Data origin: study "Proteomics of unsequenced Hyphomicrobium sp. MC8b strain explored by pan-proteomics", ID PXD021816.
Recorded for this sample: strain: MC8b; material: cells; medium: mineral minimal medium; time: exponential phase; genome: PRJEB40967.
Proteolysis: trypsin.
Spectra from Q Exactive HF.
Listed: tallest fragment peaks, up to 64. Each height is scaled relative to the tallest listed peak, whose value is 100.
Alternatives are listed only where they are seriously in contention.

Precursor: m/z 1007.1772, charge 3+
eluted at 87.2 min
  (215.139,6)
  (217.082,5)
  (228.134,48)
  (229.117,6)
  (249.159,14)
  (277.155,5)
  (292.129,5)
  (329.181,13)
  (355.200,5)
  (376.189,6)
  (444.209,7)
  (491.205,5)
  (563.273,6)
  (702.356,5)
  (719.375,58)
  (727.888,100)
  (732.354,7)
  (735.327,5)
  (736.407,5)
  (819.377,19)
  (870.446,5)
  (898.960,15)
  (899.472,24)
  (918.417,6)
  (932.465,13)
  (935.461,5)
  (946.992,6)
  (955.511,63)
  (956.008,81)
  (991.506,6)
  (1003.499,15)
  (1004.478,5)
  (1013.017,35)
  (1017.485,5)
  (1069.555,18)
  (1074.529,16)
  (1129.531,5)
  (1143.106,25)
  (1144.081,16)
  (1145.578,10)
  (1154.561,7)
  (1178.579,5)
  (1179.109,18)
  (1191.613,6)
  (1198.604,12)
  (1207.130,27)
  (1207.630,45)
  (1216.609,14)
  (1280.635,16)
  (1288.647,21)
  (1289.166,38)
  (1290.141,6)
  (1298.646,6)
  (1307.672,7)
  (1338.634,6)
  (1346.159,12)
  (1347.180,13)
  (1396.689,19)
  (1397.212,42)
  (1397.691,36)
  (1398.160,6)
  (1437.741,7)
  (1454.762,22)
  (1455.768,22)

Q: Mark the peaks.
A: y12^2 (727.888) | y17^2 iso1 (956.008) | y17^2 (955.511) | y5 (719.375) | b2 (228.134) | y22^2 iso1 (1207.630) | y18^2 (1013.017) | y22^2 (1207.130) | y20^2 (1143.106) | y12 iso1 (1455.768) | y12 (1454.762) | y23^2 (1288.647) | y25^2 (1396.689) | y19^2 (1069.555) | b12 (1280.635) | y16^2 (898.960) | b23^2 (1216.609) | b3 (329.181) | y24^2 (1346.159) | y22-NH3^2 (1198.604) | y9-NH3 (1154.561) | y12-NH3 (1437.741) | b4 (444.209) | int ID (229.117) | y7-NH3 (918.417) | y17-NH3^2 (946.992) | int IT (215.139) | int YGA (292.129) | y8-NH3 (1017.485) | b7 (735.327) | int TD (217.082) | y7 (935.461) | y5-NH3 (702.356) | y15^2 (870.446)

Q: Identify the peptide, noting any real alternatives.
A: NITDYGAFIDLGGIDGLLHVTDMAWRR
Conf.: confident

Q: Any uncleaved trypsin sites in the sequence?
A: The number of missed sites is 1: after R26.

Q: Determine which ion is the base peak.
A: The identity of the m/z 727.888 peak is y12^2: the last 12 residues (GLLHVTDMAWRR), charge 2+.

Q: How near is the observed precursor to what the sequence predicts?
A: Taking 1007.1747 as the calculated m/z, the error equals +2.5 ppm.